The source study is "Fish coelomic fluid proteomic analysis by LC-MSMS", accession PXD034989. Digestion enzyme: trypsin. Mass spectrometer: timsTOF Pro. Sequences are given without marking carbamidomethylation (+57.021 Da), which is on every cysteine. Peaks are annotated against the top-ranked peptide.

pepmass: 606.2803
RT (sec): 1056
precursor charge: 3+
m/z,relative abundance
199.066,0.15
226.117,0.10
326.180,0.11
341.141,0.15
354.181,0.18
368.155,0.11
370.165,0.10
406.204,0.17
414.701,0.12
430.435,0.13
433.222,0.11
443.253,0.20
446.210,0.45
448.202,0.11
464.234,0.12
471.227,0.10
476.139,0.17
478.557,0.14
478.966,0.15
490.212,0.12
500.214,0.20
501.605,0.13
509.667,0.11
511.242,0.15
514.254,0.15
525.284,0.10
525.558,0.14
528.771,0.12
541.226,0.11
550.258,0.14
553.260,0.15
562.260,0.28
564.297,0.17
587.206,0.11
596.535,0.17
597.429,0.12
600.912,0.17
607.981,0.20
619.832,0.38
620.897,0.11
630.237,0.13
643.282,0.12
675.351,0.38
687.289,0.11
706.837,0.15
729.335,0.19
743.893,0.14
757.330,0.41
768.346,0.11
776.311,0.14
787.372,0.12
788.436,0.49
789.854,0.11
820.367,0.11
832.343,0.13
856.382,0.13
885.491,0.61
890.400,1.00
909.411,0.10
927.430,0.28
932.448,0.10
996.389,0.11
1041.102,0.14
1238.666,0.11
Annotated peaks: y5 = 550.258 | y8 = 890.400 | y13(2+) = 706.837 | b6 = 643.282 | b7 = 757.330 | b8 = 856.382 | b9 = 927.430 | y7-NH3 = 776.311 | b7-H2O(2+) = 370.165 | b9-H2O = 909.411 | a7 = 729.335 | int. PQD = 341.141
Peptide candidates: {"ATMTHTNVAPQDGTMNK": 0.90}
Formula: C73H121N23O27S2 | Monoisotopic mass: 1815.8244 Da | Explained intensity: 25% | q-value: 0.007 | Protein: Endonuclease domain-containing 1 protein-like (LOC115191923, A0A674EMV0) | Location: 193-209 | Precursor neutral mass: 1815.819 Da | Residues the ladder does not order: A1-T4, H5-T6, P10-D12, G13-K17